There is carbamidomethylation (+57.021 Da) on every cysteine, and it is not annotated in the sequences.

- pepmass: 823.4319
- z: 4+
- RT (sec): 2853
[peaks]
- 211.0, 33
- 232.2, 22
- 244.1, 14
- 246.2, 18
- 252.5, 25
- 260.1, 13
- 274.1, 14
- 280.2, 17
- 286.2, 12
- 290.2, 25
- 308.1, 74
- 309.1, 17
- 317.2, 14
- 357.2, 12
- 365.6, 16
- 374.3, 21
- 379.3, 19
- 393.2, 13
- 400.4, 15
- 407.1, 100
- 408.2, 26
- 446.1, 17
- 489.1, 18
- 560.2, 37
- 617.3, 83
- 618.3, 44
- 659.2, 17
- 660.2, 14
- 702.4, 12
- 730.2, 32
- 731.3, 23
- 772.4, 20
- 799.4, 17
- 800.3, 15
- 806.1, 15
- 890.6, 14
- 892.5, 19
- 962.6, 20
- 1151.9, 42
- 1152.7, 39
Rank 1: HGIVPIICVGETLEEREAGKTNDLVADQVK
Reliability: 0.90
Mods: only the fixed ones | Mass error: +0.3 ppm | Matched intensity: 62% | Backbone bonds with an ion: 12 of 29 | Species: Bacillus subtilis | Measured neutral mass: 3289.698 Da | Residues the ladder does not order: H1-I3, C8-V9, G10-D23, V29-K30
Assigned peaks: 246.2 is y2, 374.3 is y3, 489.1 is y4, 560.2 is y5, 659.2 is y6, 772.4 is y7, 1151.9 is y21^2, 308.1 is b3, 407.1 is b4, 252.5 is b5^2, 617.3 is b6, 365.6 is b7^2, 290.2 is b3-H2O, 280.2 is a3, 702.4 is a7, 730.2 is b7 or b20^3, 408.2 is b4 M+1, 618.3 is b6 M+1

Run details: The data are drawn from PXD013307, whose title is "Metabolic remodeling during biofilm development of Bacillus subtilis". Taxonomy: Bacillus subtilis subsp. subtilis NCIB 3610 = ATCC 6051 = DSM 10. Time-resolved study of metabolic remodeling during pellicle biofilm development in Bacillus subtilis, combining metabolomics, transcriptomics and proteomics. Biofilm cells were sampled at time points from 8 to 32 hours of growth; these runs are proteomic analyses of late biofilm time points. Experimental condition: strain: NCIB 3610; material: pellicle biofilm cells; time: 28 h. The protease used was trypsin. Dissociation method: HCD. MS2 resolution: low (0.5 m/z tolerance).